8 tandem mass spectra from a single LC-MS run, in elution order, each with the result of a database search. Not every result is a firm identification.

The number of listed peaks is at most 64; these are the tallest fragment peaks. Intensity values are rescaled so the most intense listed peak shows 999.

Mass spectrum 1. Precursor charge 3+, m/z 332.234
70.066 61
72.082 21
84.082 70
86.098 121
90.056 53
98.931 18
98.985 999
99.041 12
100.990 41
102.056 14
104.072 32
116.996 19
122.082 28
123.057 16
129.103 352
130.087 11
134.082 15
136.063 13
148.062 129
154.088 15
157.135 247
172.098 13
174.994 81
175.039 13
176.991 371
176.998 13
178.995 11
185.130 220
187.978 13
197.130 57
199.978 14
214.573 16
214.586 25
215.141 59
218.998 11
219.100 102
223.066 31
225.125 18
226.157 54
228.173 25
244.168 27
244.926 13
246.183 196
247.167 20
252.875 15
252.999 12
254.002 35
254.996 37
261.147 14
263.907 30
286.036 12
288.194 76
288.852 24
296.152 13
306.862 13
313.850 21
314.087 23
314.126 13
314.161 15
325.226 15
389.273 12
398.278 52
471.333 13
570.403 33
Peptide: AKPKVVKPK
Posterior probability: 80%
Labelled peaks:
70.066 61 imm P
72.082 21 imm V
84.082 70 imm K-NH3
86.098 121 n/a
90.056 53 n/a
98.931 18 n/a
98.985 999 n/a
99.041 12 n/a
100.990 41 n/a
102.056 14 n/a
104.072 32 n/a
116.996 19 n/a
122.082 28 n/a
123.057 16 n/a
129.103 352 y(1)-H2O+
130.087 11 y(1)-NH3+
134.082 15 n/a
136.063 13 n/a
148.062 129 n/a
154.088 15 n/a
157.135 247 n/a
172.098 13 n/a
174.994 81 n/a
175.039 13 n/a
176.991 371 n/a
176.998 13 n/a
178.995 11 n/a
185.130 220 n/a
187.978 13 n/a
197.130 57 n/a
199.978 14 n/a
214.573 16 n/a
214.586 25 n/a
215.141 59 n/a
218.998 11 n/a
219.100 102 n/a
223.066 31 n/a
225.125 18 n/a
226.157 54 y(2)-H2O+
228.173 25 n/a
244.168 27 y(2)+
244.926 13 n/a
246.183 196 n/a
247.167 20 n/a
252.875 15 n/a
252.999 12 n/a
254.002 35 n/a
254.996 37 n/a
261.147 14 n/a
263.907 30 n/a
286.036 12 n/a
288.194 76 n/a
288.852 24 n/a
296.152 13 n/a
306.862 13 n/a
313.850 21 n/a
314.087 23 n/a
314.126 13 n/a
314.161 15 n/a
325.226 15 n/a
389.273 12 n/a
398.278 52 y(7)++
471.333 13 y(4)+
570.403 33 y(5)+

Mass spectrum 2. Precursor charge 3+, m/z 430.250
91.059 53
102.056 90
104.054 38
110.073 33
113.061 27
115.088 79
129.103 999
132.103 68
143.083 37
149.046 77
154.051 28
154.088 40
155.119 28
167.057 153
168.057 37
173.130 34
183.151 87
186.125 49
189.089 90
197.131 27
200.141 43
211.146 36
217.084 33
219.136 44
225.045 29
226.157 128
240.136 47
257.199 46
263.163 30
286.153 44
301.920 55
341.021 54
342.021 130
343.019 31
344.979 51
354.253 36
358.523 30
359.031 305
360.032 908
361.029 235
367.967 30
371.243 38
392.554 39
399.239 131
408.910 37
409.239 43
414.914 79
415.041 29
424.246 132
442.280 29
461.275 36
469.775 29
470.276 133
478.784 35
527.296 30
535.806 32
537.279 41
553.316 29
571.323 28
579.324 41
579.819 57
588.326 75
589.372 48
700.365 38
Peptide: REIATEKKNSL
Posterior probability: 99%
PTMs: none | Monoisotopic mass: 1287.7147 Da | Intensity explained: 20%
Labelled peaks:
91.059 53 n/a
102.056 90 imm E
104.054 38 n/a
110.073 33 n/a
113.061 27 n/a
115.088 79 n/a
129.103 999 n/a
132.103 68 y(1)+
143.083 37 n/a
149.046 77 n/a
154.051 28 n/a
154.088 40 n/a
155.119 28 n/a
167.057 153 n/a
168.057 37 n/a
173.130 34 n/a
183.151 87 n/a
186.125 49 n/a
189.089 90 n/a
197.131 27 n/a
200.141 43 n/a
211.146 36 n/a
217.084 33 n/a
219.136 44 y(2)+
225.045 29 n/a
226.157 128 n/a
240.136 47 n/a
257.199 46 n/a
263.163 30 n/a
286.153 44 b(2)+
301.920 55 n/a
341.021 54 n/a
342.021 130 n/a
343.019 31 n/a
344.979 51 n/a
354.253 36 n/a
358.523 30 n/a
359.031 305 n/a
360.032 908 n/a
361.029 235 n/a
367.967 30 n/a
371.243 38 a(3)+
392.554 39 n/a
399.239 131 b(3)+
408.910 37 n/a
409.239 43 n/a
414.914 79 n/a
415.041 29 n/a
424.246 132 precursor-H2O+++
442.280 29 a(4)+
461.275 36 y(4)+
469.775 29 b(8)-H2O++
470.276 133 b(4)+
478.784 35 b(8)++
527.296 30 b(9)-NH3++
535.806 32 b(9)++
537.279 41 n/a
553.316 29 b(5)-H2O+
571.323 28 b(5)+
579.324 41 b(10)++
579.819 57 b(10)++ iso1
588.326 75 n/a
589.372 48 y(5)+
700.365 38 b(6)+

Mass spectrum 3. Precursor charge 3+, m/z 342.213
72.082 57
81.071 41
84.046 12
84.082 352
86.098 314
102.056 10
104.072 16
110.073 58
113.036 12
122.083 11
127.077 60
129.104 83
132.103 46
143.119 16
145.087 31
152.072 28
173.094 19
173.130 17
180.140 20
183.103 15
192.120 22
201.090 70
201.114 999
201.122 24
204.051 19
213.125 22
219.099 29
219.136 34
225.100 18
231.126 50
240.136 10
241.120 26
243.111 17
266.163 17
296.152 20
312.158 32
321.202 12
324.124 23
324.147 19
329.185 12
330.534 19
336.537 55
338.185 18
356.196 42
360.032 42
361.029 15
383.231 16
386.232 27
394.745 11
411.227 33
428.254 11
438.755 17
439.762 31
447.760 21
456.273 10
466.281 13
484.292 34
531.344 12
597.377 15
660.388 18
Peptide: KEAVIKHSL
Posterior probability: 98%
PTMs: none | Monoisotopic mass: 1023.6077 Da | Intensity explained: 40%
Labelled peaks:
72.082 57 imm V
81.071 41 n/a
84.046 12 imm E-H2O
84.082 352 imm K-NH3
86.098 314 imm L/I
102.056 10 imm E
104.072 16 n/a
110.073 58 imm H
113.036 12 n/a
122.083 11 n/a
127.077 60 n/a
129.104 83 n/a
132.103 46 y(1)+
143.119 16 n/a
145.087 31 n/a
152.072 28 n/a
173.094 19 n/a
173.130 17 n/a
180.140 20 n/a
183.103 15 n/a
192.120 22 n/a
201.090 70 n/a
201.114 999 n/a
201.122 24 y(2)-H2O+
204.051 19 n/a
213.125 22 n/a
219.099 29 n/a
219.136 34 y(2)+
225.100 18 n/a
231.126 50 n/a
240.136 10 b(2)-H2O+
241.120 26 b(2)-NH3+
243.111 17 n/a
266.163 17 n/a
296.152 20 n/a
312.158 32 b(3)-NH3+
321.202 12 n/a
324.124 23 n/a
324.147 19 n/a
329.185 12 b(3)+
330.534 19 n/a
336.537 55 precursor-NH3+++
338.185 18 y(3)-H2O+
356.196 42 y(3)+
360.032 42 n/a
361.029 15 n/a
383.231 16 n/a
386.232 27 n/a
394.745 11 b(7)-H2O++
411.227 33 b(4)-NH3+
428.254 11 b(4)+
438.755 17 b(8)-NH3++
439.762 31 y(8)-H2O++
447.760 21 n/a
456.273 10 n/a
466.281 13 y(4)-H2O+
484.292 34 y(4)+
531.344 12 n/a
597.377 15 y(5)+
660.388 18 n/a

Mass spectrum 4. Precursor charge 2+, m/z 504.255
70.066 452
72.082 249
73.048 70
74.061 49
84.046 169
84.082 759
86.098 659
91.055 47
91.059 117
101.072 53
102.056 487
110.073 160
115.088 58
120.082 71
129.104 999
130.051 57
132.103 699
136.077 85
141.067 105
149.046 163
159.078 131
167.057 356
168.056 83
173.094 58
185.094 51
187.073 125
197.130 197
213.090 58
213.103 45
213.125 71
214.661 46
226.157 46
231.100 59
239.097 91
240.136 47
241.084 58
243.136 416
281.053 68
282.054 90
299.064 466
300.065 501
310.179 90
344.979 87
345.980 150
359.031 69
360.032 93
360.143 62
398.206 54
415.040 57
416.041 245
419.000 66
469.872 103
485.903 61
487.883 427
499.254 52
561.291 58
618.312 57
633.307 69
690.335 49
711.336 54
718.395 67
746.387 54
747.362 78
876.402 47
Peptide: GEKTTTEEL
Posterior probability: 99%
PTMs: none | Monoisotopic mass: 1006.4819 Da | Intensity explained: 36%
Labelled peaks:
70.066 452 n/a
72.082 249 n/a
73.048 70 n/a
74.061 49 imm T
84.046 169 imm E-H2O
84.082 759 imm K-NH3
86.098 659 imm L/I
91.055 47 n/a
91.059 117 n/a
101.072 53 n/a
102.056 487 imm E
110.073 160 n/a
115.088 58 n/a
120.082 71 n/a
129.104 999 n/a
130.051 57 n/a
132.103 699 y(1)+
136.077 85 n/a
141.067 105 n/a
149.046 163 n/a
159.078 131 a(2)+
167.057 356 n/a
168.056 83 n/a
173.094 58 n/a
185.094 51 n/a
187.073 125 b(2)+
197.130 197 n/a
213.090 58 n/a
213.103 45 n/a
213.125 71 n/a
214.661 46 n/a
226.157 46 n/a
231.100 59 n/a
239.097 91 n/a
240.136 47 n/a
241.084 58 n/a
243.136 416 y(2)-H2O+
281.053 68 n/a
282.054 90 n/a
299.064 466 n/a
300.065 501 n/a
310.179 90 n/a
344.979 87 n/a
345.980 150 n/a
359.031 69 n/a
360.032 93 n/a
360.143 62 internal-TEE
398.206 54 b(4)-H2O+
415.040 57 n/a
416.041 245 n/a
419.000 66 n/a
469.872 103 n/a
485.903 61 n/a
487.883 427 n/a
499.254 52 b(5)-H2O+
561.291 58 n/a
618.312 57 b(6)+
633.307 69 n/a
690.335 49 n/a
711.336 54 n/a
718.395 67 n/a
746.387 54 n/a
747.362 78 b(7)+
876.402 47 b(8)+

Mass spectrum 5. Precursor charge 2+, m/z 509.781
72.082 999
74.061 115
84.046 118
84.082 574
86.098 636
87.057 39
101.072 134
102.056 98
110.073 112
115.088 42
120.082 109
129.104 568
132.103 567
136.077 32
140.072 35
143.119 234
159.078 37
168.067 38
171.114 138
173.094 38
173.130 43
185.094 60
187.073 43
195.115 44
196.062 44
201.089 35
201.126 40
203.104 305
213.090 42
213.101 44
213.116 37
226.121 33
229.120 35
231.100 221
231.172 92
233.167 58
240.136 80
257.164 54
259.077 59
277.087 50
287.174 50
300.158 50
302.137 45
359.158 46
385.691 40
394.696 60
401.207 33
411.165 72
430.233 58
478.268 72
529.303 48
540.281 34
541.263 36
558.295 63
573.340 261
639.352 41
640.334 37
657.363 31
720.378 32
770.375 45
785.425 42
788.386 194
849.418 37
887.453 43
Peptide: TEQKTEAVL
Posterior probability: 99%
PTMs: none | Monoisotopic mass: 1017.5342 Da | Intensity explained: 61%
Labelled peaks:
72.082 999 imm V
74.061 115 a(1)+
84.046 118 imm E-H2O
84.082 574 imm K-NH3
86.098 636 imm L/I
87.057 39 n/a
101.072 134 imm Q
102.056 98 imm E
110.073 112 n/a
115.088 42 n/a
120.082 109 n/a
129.104 568 n/a
132.103 567 y(1)+
136.077 32 n/a
140.072 35 n/a
143.119 234 n/a
159.078 37 n/a
168.067 38 n/a
171.114 138 n/a
173.094 38 internal-EA-CO
173.130 43 n/a
185.094 60 n/a
187.073 43 n/a
195.115 44 n/a
196.062 44 n/a
201.089 35 internal-EA
201.126 40 n/a
203.104 305 a(2)+
213.090 42 b(2)-H2O+
213.101 44 n/a
213.116 37 n/a
226.121 33 n/a
229.120 35 n/a
231.100 221 b(2)+
231.172 92 y(2)+
233.167 58 n/a
240.136 80 n/a
257.164 54 internal-QK
259.077 59 n/a
277.087 50 n/a
287.174 50 n/a
300.158 50 n/a
302.137 45 internal-TEA
359.158 46 b(3)+
385.691 40 b(7)-H2O++
394.696 60 b(7)++
401.207 33 internal-TEAV
411.165 72 n/a
430.233 58 internal-KTEA
478.268 72 n/a
529.303 48 n/a
540.281 34 n/a
541.263 36 n/a
558.295 63 n/a
573.340 261 n/a
639.352 41 n/a
640.334 37 n/a
657.363 31 n/a
720.378 32 n/a
770.375 45 b(7)-H2O+
785.425 42 n/a
788.386 194 b(7)+
849.418 37 n/a
887.453 43 b(8)+
Likely co-fragmented peptide: AVEM[Oxidation]PSRTL [z=2] - 171.11 is b(2)+, 300.16 is b(3)+, 573.34 is y(5)+, 720.38 is y(6)+, 849.42 is y(7)+

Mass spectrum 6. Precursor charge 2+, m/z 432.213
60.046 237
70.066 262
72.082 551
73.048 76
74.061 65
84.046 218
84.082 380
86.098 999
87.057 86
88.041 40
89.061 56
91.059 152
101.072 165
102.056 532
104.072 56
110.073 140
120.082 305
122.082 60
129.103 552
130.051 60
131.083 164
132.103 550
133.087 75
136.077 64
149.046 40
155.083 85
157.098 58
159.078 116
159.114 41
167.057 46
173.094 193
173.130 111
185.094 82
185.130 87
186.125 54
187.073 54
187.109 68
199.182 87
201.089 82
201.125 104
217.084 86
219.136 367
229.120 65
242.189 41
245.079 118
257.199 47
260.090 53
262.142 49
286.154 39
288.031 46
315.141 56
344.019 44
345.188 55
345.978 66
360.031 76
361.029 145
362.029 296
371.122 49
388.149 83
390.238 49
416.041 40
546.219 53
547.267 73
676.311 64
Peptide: SAQGSDVSL
Posterior probability: 75%
Labelled peaks:
60.046 237 a(1)+
70.066 262 n/a
72.082 551 imm V
73.048 76 n/a
74.061 65 n/a
84.046 218 imm Q-NH3
84.082 380 n/a
86.098 999 imm L/I
87.057 86 n/a
88.041 40 imm D
89.061 56 n/a
91.059 152 n/a
101.072 165 imm Q
102.056 532 n/a
104.072 56 n/a
110.073 140 n/a
120.082 305 n/a
122.082 60 n/a
129.103 552 n/a
130.051 60 n/a
131.083 164 a(2)+
132.103 550 y(1)+
133.087 75 n/a
136.077 64 n/a
149.046 40 n/a
155.083 85 n/a
157.098 58 n/a
159.078 116 b(2)+
159.114 41 n/a
167.057 46 n/a
173.094 193 n/a
173.130 111 n/a
185.094 82 n/a
185.130 87 n/a
186.125 54 n/a
187.073 54 n/a
187.109 68 n/a
199.182 87 n/a
201.089 82 n/a
201.125 104 y(2)-H2O+
217.084 86 n/a
219.136 367 y(2)+
229.120 65 n/a
242.189 41 n/a
245.079 118 n/a
257.199 47 n/a
260.090 53 internal-GSD
262.142 49 n/a
286.154 39 n/a
288.031 46 n/a
315.141 56 n/a
344.019 44 n/a
345.188 55 n/a
345.978 66 n/a
360.031 76 n/a
361.029 145 n/a
362.029 296 n/a
371.122 49 n/a
388.149 83 internal-QGSD
390.238 49 n/a
416.041 40 n/a
546.219 53 b(6)+
547.267 73 n/a
676.311 64 n/a

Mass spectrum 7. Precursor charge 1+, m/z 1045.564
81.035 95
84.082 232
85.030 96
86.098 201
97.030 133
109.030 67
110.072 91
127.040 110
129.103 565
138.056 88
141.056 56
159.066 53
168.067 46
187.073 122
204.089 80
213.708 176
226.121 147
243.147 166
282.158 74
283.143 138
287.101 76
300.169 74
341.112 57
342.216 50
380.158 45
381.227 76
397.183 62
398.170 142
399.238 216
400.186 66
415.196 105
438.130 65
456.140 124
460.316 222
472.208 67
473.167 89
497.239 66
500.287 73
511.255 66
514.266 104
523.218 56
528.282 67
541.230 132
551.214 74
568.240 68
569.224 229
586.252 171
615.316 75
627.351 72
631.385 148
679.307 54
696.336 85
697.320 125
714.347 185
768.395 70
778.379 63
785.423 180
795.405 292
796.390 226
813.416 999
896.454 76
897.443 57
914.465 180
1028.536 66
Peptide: GEIDGNKVTL
Posterior probability: 99%
PTMs: none | Monoisotopic mass: 1044.5451 Da | Intensity explained: 56%
Labelled peaks:
81.035 95 n/a
84.082 232 imm K-NH3
85.030 96 n/a
86.098 201 imm L/I
97.030 133 n/a
109.030 67 n/a
110.072 91 n/a
127.040 110 n/a
129.103 565 n/a
138.056 88 n/a
141.056 56 n/a
159.066 53 n/a
168.067 46 n/a
187.073 122 b(2)+
204.089 80 n/a
213.708 176 n/a
226.121 147 n/a
243.147 166 internal-NK
282.158 74 n/a
283.143 138 n/a
287.101 76 internal-DGN
300.169 74 internal-GNK
341.112 57 n/a
342.216 50 internal-NKV
380.158 45 n/a
381.227 76 n/a
397.183 62 n/a
398.170 142 n/a
399.238 216 internal-GNKV
400.186 66 internal-IDGN
415.196 105 internal-DGNK
438.130 65 n/a
456.140 124 n/a
460.316 222 y(4)+
472.208 67 b(5)+
473.167 89 n/a
497.239 66 n/a
500.287 73 n/a
511.255 66 n/a
514.266 104 n/a
523.218 56 n/a
528.282 67 n/a
541.230 132 n/a
551.214 74 n/a
568.240 68 b(6)-H2O+
569.224 229 b(6)-NH3+
586.252 171 b(6)+
615.316 75 n/a
627.351 72 n/a
631.385 148 y(6)+
679.307 54 n/a
696.336 85 b(7)-H2O+
697.320 125 b(7)-NH3+
714.347 185 b(7)+
768.395 70 n/a
778.379 63 n/a
785.423 180 a(8)+
795.405 292 b(8)-H2O+
796.390 226 b(8)-NH3+
813.416 999 b(8)+
896.454 76 b(9)-H2O+
897.443 57 b(9)-NH3+
914.465 180 b(9)+
1028.536 66 precursor-NH3+

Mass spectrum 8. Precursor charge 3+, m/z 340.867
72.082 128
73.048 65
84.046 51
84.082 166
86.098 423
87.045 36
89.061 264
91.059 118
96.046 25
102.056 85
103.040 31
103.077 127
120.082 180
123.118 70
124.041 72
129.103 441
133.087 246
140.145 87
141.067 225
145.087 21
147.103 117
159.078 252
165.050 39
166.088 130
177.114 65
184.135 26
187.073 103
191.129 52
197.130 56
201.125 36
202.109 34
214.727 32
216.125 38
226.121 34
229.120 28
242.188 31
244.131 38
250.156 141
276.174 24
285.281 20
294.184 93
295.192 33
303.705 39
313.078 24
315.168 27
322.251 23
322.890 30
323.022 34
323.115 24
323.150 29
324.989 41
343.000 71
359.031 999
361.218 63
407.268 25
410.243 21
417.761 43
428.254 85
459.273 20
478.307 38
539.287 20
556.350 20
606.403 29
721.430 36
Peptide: GEIDKAIKF
Posterior probability: 99%
PTMs: none | Monoisotopic mass: 1019.5651 Da | Intensity explained: 32%
Labelled peaks:
72.082 128 n/a
73.048 65 n/a
84.046 51 imm E-H2O
84.082 166 imm K-NH3
86.098 423 imm L/I
87.045 36 n/a
89.061 264 n/a
91.059 118 n/a
96.046 25 n/a
102.056 85 imm E
103.040 31 n/a
103.077 127 n/a
120.082 180 imm F
123.118 70 n/a
124.041 72 n/a
129.103 441 n/a
133.087 246 n/a
140.145 87 n/a
141.067 225 n/a
145.087 21 n/a
147.103 117 n/a
159.078 252 a(2)+
165.050 39 n/a
166.088 130 y(1)+
177.114 65 n/a
184.135 26 n/a
187.073 103 b(2)+
191.129 52 n/a
197.130 56 n/a
201.125 36 n/a
202.109 34 n/a
214.727 32 n/a
216.125 38 n/a
226.121 34 n/a
229.120 28 n/a
242.188 31 n/a
244.131 38 n/a
250.156 141 n/a
276.174 24 y(2)-H2O+
285.281 20 n/a
294.184 93 y(2)+
295.192 33 y(5)-NH3++
303.705 39 y(5)++
313.078 24 n/a
315.168 27 internal-DKA
322.251 23 n/a
322.890 30 n/a
323.022 34 n/a
323.115 24 n/a
323.150 29 n/a
324.989 41 n/a
343.000 71 n/a
359.031 999 n/a
361.218 63 y(6)++
407.268 25 y(3)+
410.243 21 n/a
417.761 43 y(7)++
428.254 85 b(8)++
459.273 20 n/a
478.307 38 y(4)+
539.287 20 n/a
556.350 20 n/a
606.403 29 y(5)+
721.430 36 y(6)+

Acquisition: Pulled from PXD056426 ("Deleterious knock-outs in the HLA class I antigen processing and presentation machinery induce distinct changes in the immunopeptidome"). Sample organism: Homo sapiens. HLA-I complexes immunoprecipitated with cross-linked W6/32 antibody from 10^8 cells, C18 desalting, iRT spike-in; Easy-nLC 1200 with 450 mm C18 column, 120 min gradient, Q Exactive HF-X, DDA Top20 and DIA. Experimental condition: strain: HAP1; material: cultured cells; extract: HLA class I immunopeptides (W6/32 immunoprecipitation). Digestion: none; peptides measured without protease treatment. Tandem mass spectra were obtained by HCD.